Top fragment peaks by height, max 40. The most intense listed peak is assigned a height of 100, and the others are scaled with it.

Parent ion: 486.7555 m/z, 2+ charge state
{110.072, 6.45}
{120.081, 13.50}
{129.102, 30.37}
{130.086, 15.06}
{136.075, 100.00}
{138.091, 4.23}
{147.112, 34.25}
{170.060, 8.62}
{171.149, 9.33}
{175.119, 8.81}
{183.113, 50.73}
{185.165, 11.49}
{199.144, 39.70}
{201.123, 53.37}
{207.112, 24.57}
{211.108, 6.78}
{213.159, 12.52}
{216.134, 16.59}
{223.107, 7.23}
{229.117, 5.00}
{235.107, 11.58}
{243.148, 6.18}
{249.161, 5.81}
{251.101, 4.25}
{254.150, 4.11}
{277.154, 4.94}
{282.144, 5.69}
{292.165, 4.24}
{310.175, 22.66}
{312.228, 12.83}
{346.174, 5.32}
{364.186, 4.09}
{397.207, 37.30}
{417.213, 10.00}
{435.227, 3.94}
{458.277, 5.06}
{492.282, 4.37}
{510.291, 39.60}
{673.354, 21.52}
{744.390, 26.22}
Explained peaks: [(147.112, "y(1) +K"), (310.175, "y(2) +Y"), (397.207, "y(3) +S"), (510.291, "y(4) +L"), (673.354, "y(5) +Y"), (744.390, "y(6) +A"), (229.117, "b(2) +EV"), (129.102, "y(1)-18"), (130.086, "y(1)-17"), (292.165, "y(2)-18"), (492.282, "y(4)-18"), (364.186, "y(6)-17(2+)"), (211.108, "b(2)-18"), (282.144, "b(3)-18"), (201.123, "a(2)"), (207.112, "internal AY-28"), (223.107, "internal SY-28"), (235.107, "internal AY"), (249.161, "internal YL-28"), (251.101, "internal SY"), (277.154, "internal YL"), (136.075, "Imm-Y")]
Sequence: EVAYLSYK
Est. probability: 99%
Formula: C46H69N9O14 | Error: +0.1 ppm | Share of listed intensity explained: 67% | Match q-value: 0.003 | Measured neutral mass: 971.496 Da | Residues whose order the peaks leave open: E1-V2

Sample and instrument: Cleavage enzyme: trypsin. Setup: Q Exactive, HCD.